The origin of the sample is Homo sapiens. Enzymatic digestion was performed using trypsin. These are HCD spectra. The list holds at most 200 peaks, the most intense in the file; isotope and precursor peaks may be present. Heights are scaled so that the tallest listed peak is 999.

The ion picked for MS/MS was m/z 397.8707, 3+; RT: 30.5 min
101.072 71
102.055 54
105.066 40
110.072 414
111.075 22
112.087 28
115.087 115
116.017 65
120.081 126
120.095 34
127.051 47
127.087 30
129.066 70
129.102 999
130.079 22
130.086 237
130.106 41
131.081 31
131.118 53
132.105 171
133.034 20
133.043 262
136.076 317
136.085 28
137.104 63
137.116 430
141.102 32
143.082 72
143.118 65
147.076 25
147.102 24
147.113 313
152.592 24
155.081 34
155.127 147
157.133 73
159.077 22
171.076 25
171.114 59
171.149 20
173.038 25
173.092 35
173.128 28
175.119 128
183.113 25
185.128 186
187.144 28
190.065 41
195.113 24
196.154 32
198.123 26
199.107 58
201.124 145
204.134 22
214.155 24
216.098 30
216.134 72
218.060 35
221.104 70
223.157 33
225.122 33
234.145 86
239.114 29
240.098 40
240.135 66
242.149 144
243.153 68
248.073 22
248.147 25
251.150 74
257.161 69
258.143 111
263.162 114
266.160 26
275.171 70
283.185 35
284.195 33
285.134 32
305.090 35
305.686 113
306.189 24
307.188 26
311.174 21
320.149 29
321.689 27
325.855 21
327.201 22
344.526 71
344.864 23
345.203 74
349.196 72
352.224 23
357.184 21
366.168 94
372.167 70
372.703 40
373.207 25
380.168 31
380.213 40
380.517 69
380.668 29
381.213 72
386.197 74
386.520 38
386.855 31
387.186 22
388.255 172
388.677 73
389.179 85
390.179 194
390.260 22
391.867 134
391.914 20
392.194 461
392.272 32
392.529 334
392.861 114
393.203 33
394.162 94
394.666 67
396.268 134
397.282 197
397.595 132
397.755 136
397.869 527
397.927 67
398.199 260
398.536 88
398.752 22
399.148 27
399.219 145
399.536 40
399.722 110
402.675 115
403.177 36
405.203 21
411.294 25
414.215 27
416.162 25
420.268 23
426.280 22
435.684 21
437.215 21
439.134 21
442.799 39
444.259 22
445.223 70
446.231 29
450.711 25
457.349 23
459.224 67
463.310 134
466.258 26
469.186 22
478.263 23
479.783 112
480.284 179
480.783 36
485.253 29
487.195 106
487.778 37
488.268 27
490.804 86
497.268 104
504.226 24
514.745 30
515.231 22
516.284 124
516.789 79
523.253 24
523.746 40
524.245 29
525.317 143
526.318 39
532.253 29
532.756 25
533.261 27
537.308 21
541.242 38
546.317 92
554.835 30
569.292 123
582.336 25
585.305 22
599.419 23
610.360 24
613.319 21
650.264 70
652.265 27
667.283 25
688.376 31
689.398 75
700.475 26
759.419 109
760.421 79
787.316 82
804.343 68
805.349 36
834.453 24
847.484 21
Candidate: C(+57.02)GSKAYHLQK, probability 99%
Monoisotopic mass: 1190.5866 Da; Explained intensity: 44%; Backbone bonds with an ion: 9 of 9; From protein: Large ribosomal subunit protein eL37 (RPL37, P61927); Taxon: Homo sapiens; Precursor neutral mass: 1190.590 Da
Peaks accounted for:
- y1-H2O, 129.102
- precursor+++, 397.869
- precursor-NH3+++, 392.194
- Imm-H, 110.072
- precursor-NH3+++ isotope, 392.529
- Imm-Y, 136.076
- y1, 147.113
- a1, 133.043
- y1-NH3, 130.086
- y3, 388.255
- y4, 525.317
- precursor-H2O+++, 391.867
- y9++, 516.284
- b7++, 402.675
- precursor-NH3+++ 2nd isotope, 392.861
- y4++, 263.162
- y2-NH3, 258.143
- y6, 759.419
- b5-NH3, 487.195
- b7-NH3++, 394.162
- b7-NH3, 787.316
- y6 isotope, 760.421
- y9++ isotope, 516.789
- Imm-Q, 101.072
- y9+++, 344.526
- int. AYH, 372.167
- y2, 275.171
- b6-NH3, 650.264
- y2-H2O, 257.161
- b7, 804.343
- b8++, 459.224
- b7-NH3++ isotope, 394.666
- a2, 190.065
- y1-H2O isotope, 130.106
- y6++, 380.213
- y4 isotope, 526.318
- y8++, 487.778
- b7 isotope, 805.349
- b7++ isotope, 403.177
- b3, 305.090
- b2, 218.060
- y5, 688.376
- int. AYHL, 485.253
- int. YHL, 414.215
- b8-NH3++, 450.711
- b4-NH3, 416.162
- b6, 667.283
- b9++, 523.253
- b5, 504.226
- y7++, 444.259
- Imm-H isotope, 111.075